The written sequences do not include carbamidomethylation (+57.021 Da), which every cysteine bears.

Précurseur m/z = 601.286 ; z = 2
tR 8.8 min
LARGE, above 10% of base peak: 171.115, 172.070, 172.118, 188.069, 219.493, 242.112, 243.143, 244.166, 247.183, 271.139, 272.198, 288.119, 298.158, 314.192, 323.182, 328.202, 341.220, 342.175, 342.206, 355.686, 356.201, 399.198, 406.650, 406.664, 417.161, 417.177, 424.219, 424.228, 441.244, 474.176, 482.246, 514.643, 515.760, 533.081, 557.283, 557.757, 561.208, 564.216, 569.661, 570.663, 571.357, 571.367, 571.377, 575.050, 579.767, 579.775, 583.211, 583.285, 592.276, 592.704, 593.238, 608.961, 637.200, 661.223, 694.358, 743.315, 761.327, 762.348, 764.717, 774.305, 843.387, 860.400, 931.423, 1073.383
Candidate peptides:
1. GNVAVTVSGHTC - 99%
Chemical formula: C48H80N16O18S
Calculated monoisotopic mass: 1200.5557 Da
Intensity explained: 24%
Residues the ladder does not order: G1-N2, T6-V7, H10-C12
Peaks accounted for:
b2: 172.070
a3: 243.143
b3: 271.139
b4: 342.175
y3: 417.161
b5-NH3: 424.219
b5: 441.244
y4: 474.176
y10(2+): 515.760
y5: 561.208
p-H2O(2+): 592.276
y7-H2O: 743.315
y7: 761.327
y8: 860.400
y9: 931.423

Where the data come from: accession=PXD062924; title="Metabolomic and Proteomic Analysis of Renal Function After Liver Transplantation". Organism of origin: Homo sapiens. The sample: run type: pooled QC; method: iterative MS/MS, 8 µl injection, HSA/immunoglobulin depleted. Cleavage enzyme: trypsin. The spectra were recorded with CID fragmentation.